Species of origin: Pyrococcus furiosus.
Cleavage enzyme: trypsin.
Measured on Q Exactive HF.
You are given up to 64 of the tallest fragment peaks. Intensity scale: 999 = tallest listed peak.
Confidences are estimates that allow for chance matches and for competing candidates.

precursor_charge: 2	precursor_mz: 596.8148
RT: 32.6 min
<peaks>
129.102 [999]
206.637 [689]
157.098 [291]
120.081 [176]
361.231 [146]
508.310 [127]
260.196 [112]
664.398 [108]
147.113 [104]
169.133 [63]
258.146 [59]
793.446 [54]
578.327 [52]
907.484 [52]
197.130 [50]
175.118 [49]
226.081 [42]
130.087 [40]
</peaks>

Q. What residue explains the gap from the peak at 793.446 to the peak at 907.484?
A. The difference is 114.038, which corresponds to asparagine (N), residue mass 114.043.

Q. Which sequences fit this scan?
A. GVENEGVFTLK, probability 99%

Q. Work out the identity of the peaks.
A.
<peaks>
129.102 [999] a2
206.637 [689] unknown
157.098 [291] b2
120.081 [176] immonium F
361.231 [146] unknown
508.310 [127] y4
260.196 [112] y2
664.398 [108] y6
147.113 [104] y1
169.133 [63] unknown
258.146 [59] a3
793.446 [54] y7
578.327 [52] unknown
907.484 [52] y8
197.130 [50] unknown
175.118 [49] unknown
226.081 [42] unknown
130.087 [40] y1-NH3
</peaks>

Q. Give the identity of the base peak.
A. m/z 129.102 is assigned as a2, that is, the first 2 residues (GV), charge 1+, minus CO.